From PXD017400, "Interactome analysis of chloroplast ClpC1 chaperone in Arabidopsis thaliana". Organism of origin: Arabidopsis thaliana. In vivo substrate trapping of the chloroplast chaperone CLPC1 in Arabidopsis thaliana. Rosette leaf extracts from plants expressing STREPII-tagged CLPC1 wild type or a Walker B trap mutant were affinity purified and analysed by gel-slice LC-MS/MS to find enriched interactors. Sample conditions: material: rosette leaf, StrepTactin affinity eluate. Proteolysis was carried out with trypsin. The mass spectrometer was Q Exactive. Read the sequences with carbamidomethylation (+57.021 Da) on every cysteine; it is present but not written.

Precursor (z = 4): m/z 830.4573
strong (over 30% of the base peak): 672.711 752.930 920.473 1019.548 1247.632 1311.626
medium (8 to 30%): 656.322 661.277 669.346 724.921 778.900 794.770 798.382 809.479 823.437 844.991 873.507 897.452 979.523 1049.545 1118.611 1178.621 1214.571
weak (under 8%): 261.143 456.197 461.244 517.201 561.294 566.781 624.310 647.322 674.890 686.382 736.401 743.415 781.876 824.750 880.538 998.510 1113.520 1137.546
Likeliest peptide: LFIVHAKPNAVSAVGLAGPGTAEVVPYVDADLK
Conf.: fairly high, 90%
Modified residues: none
Formula: C153H244N38O44
Theoretical neutral mass: 3317.8024 Da
Share of listed intensity explained: 45%
Bond coverage: 10 of 32
Precursor neutral mass: 3317.800 Da
Residues the ladder does not order: L1-A13, V14-G15, P19-A22, P26-V28, D29-K33
Ions assigned:
m/z 561.294: y5
m/z 920.473: y8
m/z 1019.548: y9
m/z 1118.611: y10
m/z 1247.632: y11
m/z 674.890: b13^2+
m/z 752.930: b15^2+
m/z 809.479: b16^2+
m/z 844.991: b17^2+
m/z 873.507: b18^2+
m/z 778.900: y15-NH3^2+